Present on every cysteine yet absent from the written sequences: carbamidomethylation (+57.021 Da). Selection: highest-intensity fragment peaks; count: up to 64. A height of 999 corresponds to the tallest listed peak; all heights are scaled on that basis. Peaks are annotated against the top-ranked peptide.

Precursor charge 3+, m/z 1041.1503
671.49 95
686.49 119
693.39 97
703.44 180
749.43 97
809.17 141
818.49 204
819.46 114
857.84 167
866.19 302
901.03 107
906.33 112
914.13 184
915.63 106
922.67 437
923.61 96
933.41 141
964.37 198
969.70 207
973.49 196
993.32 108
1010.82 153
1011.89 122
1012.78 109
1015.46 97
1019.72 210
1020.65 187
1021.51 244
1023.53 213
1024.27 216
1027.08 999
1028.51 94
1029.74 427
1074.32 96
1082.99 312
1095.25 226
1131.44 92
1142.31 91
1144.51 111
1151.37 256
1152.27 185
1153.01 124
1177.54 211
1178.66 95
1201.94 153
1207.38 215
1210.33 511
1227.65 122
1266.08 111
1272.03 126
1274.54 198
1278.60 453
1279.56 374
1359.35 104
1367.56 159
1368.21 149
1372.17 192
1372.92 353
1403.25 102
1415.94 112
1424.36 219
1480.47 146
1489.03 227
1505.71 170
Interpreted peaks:
- 703.44: y5
- 818.49: y6
- 933.41: y7
- 1177.54: y9
- 1278.60: y10
- 1505.71: y12
- 1082.99: y18++
- 1151.37: y19++
- 1272.03: y21++
- 1372.17: y23++
- 693.39: b6
- 1227.65: b10
- 671.49: b11++
- 809.17: b14++
- 866.19: b15++
- 922.67: b16++
- 1095.25: b19++
- 1210.33: b21++
- 819.46: y6 isotope
- 1178.66: y9 isotope
- 1279.56: y10 isotope
Interpretation: [+43.0058]-TAYSNLQHRLNSSTNLTEDDDQWLEK
Match probability: 0.80
Neutral mass: 3120.429 Da

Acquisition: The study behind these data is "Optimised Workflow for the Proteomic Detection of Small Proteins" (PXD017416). The sample under study is from Bacillus subtilis subsp. subtilis str. 168. Experimental condition: strain: 168 trp+; material: cells; extract: Lys-C digest; method: LTQ Orbitrap Elite, CID. Method used for fragmentation: CID. Fragments were measured at unit resolution, so match them within 0.5 m/z.